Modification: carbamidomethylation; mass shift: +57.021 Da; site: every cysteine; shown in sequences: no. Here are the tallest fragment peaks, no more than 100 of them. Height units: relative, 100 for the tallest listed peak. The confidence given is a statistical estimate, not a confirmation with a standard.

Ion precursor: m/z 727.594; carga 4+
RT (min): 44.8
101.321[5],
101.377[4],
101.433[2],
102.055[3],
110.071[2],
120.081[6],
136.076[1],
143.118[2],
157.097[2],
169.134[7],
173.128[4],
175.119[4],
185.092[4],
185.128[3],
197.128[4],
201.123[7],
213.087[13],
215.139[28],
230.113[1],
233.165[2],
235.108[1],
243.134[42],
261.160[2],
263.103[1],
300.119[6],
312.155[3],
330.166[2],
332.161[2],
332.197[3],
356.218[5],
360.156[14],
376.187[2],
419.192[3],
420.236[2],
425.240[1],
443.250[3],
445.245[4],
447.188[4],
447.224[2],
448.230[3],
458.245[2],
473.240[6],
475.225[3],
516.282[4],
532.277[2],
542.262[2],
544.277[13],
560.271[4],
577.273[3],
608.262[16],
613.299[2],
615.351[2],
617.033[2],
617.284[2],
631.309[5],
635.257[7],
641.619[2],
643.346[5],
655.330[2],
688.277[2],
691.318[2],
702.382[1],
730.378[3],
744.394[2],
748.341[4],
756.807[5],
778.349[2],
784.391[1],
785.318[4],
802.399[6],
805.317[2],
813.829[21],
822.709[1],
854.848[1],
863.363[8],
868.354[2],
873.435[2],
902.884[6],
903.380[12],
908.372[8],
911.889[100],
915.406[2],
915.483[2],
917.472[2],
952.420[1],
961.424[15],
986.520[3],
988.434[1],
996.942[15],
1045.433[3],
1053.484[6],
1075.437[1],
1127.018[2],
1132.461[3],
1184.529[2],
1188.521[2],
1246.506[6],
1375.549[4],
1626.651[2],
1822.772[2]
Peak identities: {"175.12": "y1", "475.23": "y4", "635.26": "y5", "748.34": "y6", "908.37": "y7", "1045.43": "y8", "1132.46": "y9", "1246.51": "y10", "1375.55": "y11", "688.28": "y11++", "756.81": "y12++", "785.32": "y13++", "1626.65": "y14", "813.83": "y14++", "863.36": "y15++", "1822.77": "y16", "911.89": "y16++", "608.26": "y16+++", "961.42": "y17++", "996.94": "y18++", "1053.48": "y19++", "1127.02": "y20++", "1184.53": "y21++", "243.13": "b2", "356.22": "b3", "443.25": "b4", "655.33": "b6", "802.40": "b7", "915.48": "b8", "986.52": "b9", "805.32": "y14-NH3++", "854.85": "y15-NH3++", "902.88": "y16-H2O++", "903.38": "y16-NH3++", "952.42": "y17-H2O++", "988.43": "y18-NH3++", "425.24": "b4-H2O", "784.39": "b7-H2O", "215.14": "a2", "157.10": "internal VG", "169.13": "internal VP-CO", "173.13": "internal IS-CO", "185.09": "internal SP", "185.13": "internal LA", "197.13": "internal VP", "201.12": "internal IS", "213.09": "internal PD", "233.17": "internal FL-CO", "235.11": "internal DF-CO", "261.16": "internal FL", "263.10": "internal DF", "300.12": "internal SPD", "312.16": "internal EIS-H2O", "330.17": "internal EIS", "332.20": "internal FLA", "360.16": "internal PDF", "376.19": "internal DFL", "447.19": "internal SPDF", "447.22": "internal DFLA", "448.23": "internal PVGGH", "473.24": "internal PDFL", "544.28": "internal PDFLA", "577.27": "internal PVGGHE", "643.35": "internal PDFLAV", "102.06": "imm E", "110.07": "imm H", "120.08": "imm F"}
Ranked matches: {"LEISPDFLAVPVGGHENSHCICGNER": 0.99}
Mods: only the fixed ones; Chemical formula: C123H191N37O41S2; Intensity explained: 87%; Bond coverage: 22 of 25; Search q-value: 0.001; Source protein: Pregnancy zone protein (Pzp, Q61838); Residues: 840-865; Organism: Mus musculus; Specificity: one end was not made by the enzyme; Residues the ladder does not order: L1-E2, G23-E25

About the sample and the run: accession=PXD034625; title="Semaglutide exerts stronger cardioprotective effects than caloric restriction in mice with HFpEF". Sample: Mus musculus. Proteins from plasma digested with trypsin, peptides fractionated offline (Dionex Ultimate 3000), separated by Easy-nLC 1200 and measured on Orbitrap Exploris 480 or Q Exactive HF; DDA library runs, DIA for samples. Sample conditions: material: blood plasma. Enzymatic digestion was performed using trypsin. The experiment used HCD for fragmentation.